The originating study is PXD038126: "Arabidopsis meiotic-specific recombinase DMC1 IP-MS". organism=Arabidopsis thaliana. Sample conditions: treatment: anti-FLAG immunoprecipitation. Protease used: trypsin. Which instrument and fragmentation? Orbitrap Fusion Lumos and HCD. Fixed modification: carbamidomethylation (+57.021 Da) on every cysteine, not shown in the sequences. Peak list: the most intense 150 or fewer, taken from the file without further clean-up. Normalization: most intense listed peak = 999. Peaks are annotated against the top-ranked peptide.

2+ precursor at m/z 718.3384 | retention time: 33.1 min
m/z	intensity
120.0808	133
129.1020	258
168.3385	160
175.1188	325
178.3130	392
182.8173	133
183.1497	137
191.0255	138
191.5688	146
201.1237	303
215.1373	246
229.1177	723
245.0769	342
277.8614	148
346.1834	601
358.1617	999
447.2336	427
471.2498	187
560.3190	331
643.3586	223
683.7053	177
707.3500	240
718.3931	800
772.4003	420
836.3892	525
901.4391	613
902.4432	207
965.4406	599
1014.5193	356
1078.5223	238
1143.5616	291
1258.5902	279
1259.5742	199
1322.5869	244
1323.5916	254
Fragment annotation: 175.1188 -> y1+, 346.1834 -> y3+, 447.2336 -> y4+, 560.3190 -> y5+, 707.3500 -> y6+, 836.3892 -> y7+, 965.4406 -> y8+, 1078.5223 -> y9+, 1322.5869 -> y11+, 229.1177 -> b2+, 358.1617 -> b3+, 471.2498 -> b4+, 772.4003 -> y7-CH4SO+, 901.4391 -> y8-CH4SO+, 1014.5193 -> y9-CH4SO+, 1143.5616 -> y10-CH4SO+, 1258.5902 -> y11-CH4SO+, 201.1237 -> a2+, 215.1373 -> internal LT, 245.0769 -> internal DE, 902.4432 -> y8-CH4SO+ isotope, 1323.5916 -> y11+ isotope
Call: IDELEEM(ox)LTGNR (confidence 99%)
Formula: C58H98N16O24S; Calculated mass: 1434.6661 Da; Mass error: -2.7 ppm; Intensity explained: 74%; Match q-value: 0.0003; Precursor neutral mass: 1434.662 Da